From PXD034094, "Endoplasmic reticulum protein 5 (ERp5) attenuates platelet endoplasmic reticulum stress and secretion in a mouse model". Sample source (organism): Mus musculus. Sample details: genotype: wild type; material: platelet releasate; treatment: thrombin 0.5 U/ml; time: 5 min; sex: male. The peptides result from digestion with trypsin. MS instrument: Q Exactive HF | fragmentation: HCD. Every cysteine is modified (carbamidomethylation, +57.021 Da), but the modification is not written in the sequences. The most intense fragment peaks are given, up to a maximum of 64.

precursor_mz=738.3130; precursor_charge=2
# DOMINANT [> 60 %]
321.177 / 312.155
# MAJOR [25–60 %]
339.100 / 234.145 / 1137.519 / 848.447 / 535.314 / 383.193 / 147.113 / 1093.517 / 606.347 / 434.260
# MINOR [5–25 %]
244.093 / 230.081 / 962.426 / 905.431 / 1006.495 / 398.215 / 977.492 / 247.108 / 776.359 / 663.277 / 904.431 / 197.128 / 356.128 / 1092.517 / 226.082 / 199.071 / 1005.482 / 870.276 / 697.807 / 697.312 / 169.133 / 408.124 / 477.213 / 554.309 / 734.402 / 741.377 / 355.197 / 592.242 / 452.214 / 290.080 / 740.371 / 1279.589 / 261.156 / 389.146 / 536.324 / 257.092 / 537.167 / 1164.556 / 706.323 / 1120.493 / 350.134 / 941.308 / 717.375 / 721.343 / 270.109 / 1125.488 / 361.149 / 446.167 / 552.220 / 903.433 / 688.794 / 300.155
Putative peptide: (fo)-YM(ox)CENQATISSK (0.90)
Modifications: formylation on the N-terminus and oxidation on M2 | Chemical formula: C59H94N16O24S2 | Mass error: +3.1 ppm | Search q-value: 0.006
Ion assignments: {"147.113": "y1", "234.145": "y2", "321.177": "y3", "434.260": "y4", "535.314": "y5", "606.347": "y6", "734.402": "y7", "848.447": "y8", "977.492": "y9", "1137.519": "y10", "339.100": "b2", "870.276": "b6", "941.308": "b7", "717.375": "y7-NH3", "1120.493": "y10-NH3"}